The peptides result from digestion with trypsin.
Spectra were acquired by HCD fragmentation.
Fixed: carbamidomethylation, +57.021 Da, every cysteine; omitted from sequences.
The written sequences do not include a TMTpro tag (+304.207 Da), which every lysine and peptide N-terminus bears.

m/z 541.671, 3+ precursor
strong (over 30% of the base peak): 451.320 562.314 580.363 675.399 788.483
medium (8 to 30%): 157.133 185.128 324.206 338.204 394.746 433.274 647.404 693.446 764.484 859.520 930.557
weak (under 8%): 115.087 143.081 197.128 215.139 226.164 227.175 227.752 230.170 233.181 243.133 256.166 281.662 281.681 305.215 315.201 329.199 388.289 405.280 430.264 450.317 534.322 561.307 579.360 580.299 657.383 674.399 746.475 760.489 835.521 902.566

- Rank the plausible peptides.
  QEILAALEK
ID confidence: secure

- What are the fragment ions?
  451.320 y1 +K | 226.164 y1 2+ | 580.363 y2 +E | 693.446 y3 +L | 764.484 y4 +A | 835.521 y5 +A | 433.274 b1 +Q | 562.314 b2 +E | 675.399 b3 +I | 788.483 b4 +L | 859.520 b5 +A | 930.557 b6 +A | 281.681 y2-H2O 2+ | 746.475 y4-H2O | 657.383 b3-H2O | 405.280 a1 | 534.322 a2 | 647.404 a3 | 760.489 a4 | 902.566 a6 | 115.087 int(AA-CO) | 143.081 int(AA) | 157.133 int(LA-CO) | 185.128 int(LA) | 215.139 int(EI-CO) | 227.175 int(IL) | 243.133 int(EI) | 256.166 int(LAA) | 305.215 intact tag